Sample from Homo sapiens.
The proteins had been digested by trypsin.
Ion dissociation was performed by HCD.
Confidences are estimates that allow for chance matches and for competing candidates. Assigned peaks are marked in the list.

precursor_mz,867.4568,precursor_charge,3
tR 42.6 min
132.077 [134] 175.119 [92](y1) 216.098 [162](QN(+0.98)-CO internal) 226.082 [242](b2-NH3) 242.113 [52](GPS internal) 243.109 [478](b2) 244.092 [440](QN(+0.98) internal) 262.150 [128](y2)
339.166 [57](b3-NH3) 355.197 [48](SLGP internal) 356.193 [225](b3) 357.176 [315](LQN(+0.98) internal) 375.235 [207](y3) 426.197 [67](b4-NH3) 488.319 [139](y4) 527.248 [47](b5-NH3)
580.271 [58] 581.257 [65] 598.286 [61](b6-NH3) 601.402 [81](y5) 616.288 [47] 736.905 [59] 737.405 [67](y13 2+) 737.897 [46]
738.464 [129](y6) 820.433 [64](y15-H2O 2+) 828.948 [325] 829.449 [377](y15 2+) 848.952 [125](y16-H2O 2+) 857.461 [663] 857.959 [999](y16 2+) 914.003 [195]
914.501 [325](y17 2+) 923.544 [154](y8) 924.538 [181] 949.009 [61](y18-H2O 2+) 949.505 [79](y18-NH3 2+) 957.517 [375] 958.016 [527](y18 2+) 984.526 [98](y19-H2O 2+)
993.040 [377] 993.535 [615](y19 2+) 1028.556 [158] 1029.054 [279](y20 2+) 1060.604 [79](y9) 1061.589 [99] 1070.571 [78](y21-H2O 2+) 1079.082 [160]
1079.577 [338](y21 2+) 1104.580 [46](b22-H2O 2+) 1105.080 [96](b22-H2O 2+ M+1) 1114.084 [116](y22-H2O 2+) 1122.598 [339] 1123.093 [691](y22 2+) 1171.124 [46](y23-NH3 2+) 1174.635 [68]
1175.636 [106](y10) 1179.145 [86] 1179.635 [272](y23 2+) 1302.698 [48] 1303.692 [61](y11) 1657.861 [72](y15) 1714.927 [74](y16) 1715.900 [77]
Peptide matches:
1. NQLSTAASLGPSGLQN(+0.98)HGQHLILSR, 65%
2. NQLSTAASLGPSGLQNHGQ(+0.98)HLILSR, 15%
3. NQLSTAASLGPSGLQ(+0.98)NHGQHLILSR, 15%
Positional isomers that this scan does not fully resolve.
Protein: Ligand-dependent corepressor (LCOR, Q96JN0)
Position in protein: 167-191